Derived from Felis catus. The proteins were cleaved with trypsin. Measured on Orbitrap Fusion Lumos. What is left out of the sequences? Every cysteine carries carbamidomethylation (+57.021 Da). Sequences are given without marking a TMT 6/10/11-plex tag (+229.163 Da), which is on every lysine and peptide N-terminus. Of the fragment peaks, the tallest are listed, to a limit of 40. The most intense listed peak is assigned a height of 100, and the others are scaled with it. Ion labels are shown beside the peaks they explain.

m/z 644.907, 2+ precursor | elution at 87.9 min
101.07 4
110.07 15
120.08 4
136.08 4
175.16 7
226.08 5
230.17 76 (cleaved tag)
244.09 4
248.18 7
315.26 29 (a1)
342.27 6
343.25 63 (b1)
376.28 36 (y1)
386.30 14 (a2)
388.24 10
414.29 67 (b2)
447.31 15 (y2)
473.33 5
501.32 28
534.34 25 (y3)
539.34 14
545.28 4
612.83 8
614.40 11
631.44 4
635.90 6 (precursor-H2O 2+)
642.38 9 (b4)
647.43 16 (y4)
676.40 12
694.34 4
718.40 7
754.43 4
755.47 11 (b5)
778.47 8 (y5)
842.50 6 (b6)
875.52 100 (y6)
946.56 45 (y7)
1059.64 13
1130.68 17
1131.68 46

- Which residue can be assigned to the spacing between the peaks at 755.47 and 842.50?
  For a gap of 87.03, the match is serine (S), with residue mass 87.03.

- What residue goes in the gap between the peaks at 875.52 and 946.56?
  The separation is 71.04, consistent with alanine (A) at residue mass 71.04.

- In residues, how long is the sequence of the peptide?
  It contains 8 residues.

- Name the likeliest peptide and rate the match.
  LAPMLSAK - firm